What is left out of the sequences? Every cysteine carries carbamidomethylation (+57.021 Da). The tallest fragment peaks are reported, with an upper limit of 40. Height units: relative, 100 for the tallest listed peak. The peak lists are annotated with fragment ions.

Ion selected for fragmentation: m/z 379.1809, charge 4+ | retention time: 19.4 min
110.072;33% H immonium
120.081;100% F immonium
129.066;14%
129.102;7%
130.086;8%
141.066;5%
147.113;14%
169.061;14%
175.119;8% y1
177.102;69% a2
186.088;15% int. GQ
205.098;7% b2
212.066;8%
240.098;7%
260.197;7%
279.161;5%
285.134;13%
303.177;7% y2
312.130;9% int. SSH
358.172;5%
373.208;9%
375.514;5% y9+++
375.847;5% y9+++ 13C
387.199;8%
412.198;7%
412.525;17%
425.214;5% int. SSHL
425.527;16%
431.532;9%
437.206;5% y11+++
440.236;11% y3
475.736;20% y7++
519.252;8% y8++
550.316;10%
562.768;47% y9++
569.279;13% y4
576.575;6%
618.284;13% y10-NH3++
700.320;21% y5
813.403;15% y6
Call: GFGQSSHLMEHQR
Probability correct: 99%
Runners-up: none
Formula: C63H96N22O20S
Monoisotopic mass: 1512.6892 Da
Error: +3.5 ppm
Explained intensity: 69%
Bonds covered: 10 of 12
Source protein: Zinc finger protein 623 (ZNF623, O75123)
Position in protein: 159-171
Order taken from the database: G1-F2, G3-Q4

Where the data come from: The origin of the sample is Homo sapiens. Recorded for this sample: strain: U2OS; material: cells; method: Q Exactive HF; fraction: F4. Proteins were cut into peptides with trypsin. These are HCD spectra.